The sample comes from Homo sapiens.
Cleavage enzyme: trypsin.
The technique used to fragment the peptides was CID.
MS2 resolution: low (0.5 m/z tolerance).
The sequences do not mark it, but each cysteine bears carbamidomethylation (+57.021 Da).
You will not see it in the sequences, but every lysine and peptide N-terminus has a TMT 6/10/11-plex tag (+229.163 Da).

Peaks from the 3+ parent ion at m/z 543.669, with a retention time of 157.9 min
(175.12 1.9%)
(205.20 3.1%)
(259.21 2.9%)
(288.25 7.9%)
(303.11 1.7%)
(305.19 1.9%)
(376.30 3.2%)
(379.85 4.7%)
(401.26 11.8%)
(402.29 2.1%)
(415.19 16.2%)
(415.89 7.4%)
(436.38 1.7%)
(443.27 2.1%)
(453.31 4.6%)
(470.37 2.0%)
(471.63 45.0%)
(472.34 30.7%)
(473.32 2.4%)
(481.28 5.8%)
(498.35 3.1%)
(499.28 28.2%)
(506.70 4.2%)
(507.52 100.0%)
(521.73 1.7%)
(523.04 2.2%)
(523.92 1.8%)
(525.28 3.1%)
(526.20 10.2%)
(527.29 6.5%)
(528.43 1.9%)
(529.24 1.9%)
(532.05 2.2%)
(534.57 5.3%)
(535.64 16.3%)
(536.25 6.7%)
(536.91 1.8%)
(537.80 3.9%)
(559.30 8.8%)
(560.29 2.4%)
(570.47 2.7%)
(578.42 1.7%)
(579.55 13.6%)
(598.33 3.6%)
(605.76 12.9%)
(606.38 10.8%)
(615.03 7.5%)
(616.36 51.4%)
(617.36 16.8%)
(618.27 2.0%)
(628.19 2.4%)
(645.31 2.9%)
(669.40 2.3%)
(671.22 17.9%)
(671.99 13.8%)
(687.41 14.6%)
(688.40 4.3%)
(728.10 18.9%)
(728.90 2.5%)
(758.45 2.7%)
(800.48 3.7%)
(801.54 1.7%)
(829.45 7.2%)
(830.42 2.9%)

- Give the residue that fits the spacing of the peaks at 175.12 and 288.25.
  Observed 113.13, residue mass 113.08, matched to leucine or isoleucine (L/I).

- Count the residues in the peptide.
  15 residues in total.

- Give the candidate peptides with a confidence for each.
  SLGSALALAGSALLR
Reliability: firm, 99%
Next best: none close

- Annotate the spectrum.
  175.12 [y(1)], 288.25 [y(2)], 401.26 [y(3)], 415.19 [b(7)^2+], 471.63 [b(8)^2+], 472.34 [y(4)], 473.32 [y(4) 13C], 507.52 [b(9)^2+], 535.64 [b(10)^2+], 559.30 [y(5)], 560.29 [y(5) 13C], 579.55 [b(11)^2+], 598.33 [y(6)-H2O], 605.76 [b(12)-H2O^2+], 616.36 [y(6)], 617.36 [y(6) 13C], 645.31 [b(5)], 669.40 [y(7)-H2O], 671.22 [b(13)^2+], 687.41 [y(7)], 688.40 [y(7) 13C], 728.10 [b(14)^2+], 758.45 [b(6)], 800.48 [y(8)], 801.54 [y(8) 13C], 829.45 [b(7)], 830.42 [b(7) 13C]

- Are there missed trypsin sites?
  There are none.